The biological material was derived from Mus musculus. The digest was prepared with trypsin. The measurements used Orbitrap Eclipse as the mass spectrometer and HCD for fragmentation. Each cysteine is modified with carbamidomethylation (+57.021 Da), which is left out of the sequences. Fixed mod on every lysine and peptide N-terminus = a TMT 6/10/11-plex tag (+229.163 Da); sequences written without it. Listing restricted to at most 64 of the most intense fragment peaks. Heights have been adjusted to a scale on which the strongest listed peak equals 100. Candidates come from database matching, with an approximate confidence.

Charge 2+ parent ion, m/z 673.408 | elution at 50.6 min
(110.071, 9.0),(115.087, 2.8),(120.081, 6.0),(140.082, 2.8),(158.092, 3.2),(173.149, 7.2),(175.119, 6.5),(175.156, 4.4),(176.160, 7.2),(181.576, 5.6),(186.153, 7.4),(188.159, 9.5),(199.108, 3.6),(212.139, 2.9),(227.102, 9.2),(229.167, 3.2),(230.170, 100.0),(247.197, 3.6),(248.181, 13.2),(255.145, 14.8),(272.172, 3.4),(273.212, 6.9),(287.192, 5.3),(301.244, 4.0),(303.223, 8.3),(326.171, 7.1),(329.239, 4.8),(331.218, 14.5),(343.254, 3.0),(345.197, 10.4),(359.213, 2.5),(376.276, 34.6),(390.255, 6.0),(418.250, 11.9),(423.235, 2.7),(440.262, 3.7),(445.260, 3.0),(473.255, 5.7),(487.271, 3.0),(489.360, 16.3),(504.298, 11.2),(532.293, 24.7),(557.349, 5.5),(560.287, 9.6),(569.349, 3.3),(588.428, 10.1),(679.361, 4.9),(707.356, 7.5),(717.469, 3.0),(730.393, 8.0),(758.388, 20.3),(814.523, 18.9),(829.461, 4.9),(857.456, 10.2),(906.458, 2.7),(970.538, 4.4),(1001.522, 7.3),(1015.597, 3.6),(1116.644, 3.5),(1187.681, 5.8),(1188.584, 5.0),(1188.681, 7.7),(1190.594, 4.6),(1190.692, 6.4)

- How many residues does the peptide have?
  The peptide has 8 residues.

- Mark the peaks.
  376.28 y1 +K | 489.36 y2 +L | 588.43 y3 +V | 717.47 y4 +E | 814.52 y5 +P | 1015.60 y7 +SN | 331.22 b1 +T | 418.25 b2 +S | 532.29 b3 +N | 758.39 b5 +PE | 857.46 b6 +V | 970.54 b7 +L | 303.22 a1 | 390.26 a2 | 504.30 a3 | 730.39 a5 | 829.46 a6 | 326.17 PEV internal | 230.17 whole tag

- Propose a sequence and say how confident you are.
  1) TSNPEVLK, 0.99

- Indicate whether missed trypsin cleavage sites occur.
  Missed sites: 0.

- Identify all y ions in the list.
  y1, y2, y3, y4, y5 and y7.